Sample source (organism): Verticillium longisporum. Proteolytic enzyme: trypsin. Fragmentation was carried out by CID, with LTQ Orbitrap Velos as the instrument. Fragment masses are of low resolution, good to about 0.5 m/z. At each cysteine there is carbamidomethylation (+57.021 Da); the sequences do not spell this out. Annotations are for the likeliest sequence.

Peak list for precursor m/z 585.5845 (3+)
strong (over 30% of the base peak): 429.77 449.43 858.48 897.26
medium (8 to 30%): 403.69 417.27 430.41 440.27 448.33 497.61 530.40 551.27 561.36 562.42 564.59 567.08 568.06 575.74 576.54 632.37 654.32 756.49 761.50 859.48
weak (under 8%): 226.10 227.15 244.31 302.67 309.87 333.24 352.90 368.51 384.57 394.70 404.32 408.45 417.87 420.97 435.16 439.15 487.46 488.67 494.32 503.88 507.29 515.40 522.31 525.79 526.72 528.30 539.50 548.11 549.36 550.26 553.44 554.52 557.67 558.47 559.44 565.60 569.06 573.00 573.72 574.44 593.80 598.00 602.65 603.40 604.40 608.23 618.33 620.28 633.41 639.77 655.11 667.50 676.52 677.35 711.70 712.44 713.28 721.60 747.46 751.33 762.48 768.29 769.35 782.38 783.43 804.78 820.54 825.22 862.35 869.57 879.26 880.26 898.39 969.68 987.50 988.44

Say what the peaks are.
* 429.77 = y8^2
* 897.26 = b7
* 858.48 = y8
* 449.43 = b7^2
* 562.42 = b9^2
* 632.37 = y6
* 756.49 = y13^2
* 440.27 = b7-H2O^2
* 761.50 = y7 or b13^2
* 448.33 = y4
* 561.36 = y5
* 551.27 = b4
* 654.32 = b11^2
* 497.61 = b8^2
* 859.48 = y8 isotope
* 898.39 = b7 isotope
* 768.29 = b6
* 226.10 = b2-H2O
* 987.50 = y9
* 494.32 = y9^2
* 676.52 = y12^2
* 769.35 = b6 isotope
* 333.24 = y3
* 633.41 = y6 isotope
* 404.32 = b3
* 988.44 = y9 isotope

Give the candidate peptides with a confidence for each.
DKCM[+15.9949]GCEPEAIDVSK
Probability correct: 0.99

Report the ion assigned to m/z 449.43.
Peak at m/z 449.43, assigned b7^2: the first 7 residues (DKCMGCE), charge 2+.

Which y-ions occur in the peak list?
y3, y4, y5, y6, y8, y9, y12 and y13.

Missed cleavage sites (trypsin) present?
The missed-cleavage count is 1, with no cut after K2.

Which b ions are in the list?
b3, b4, b6, b7, b8, b9 and b11.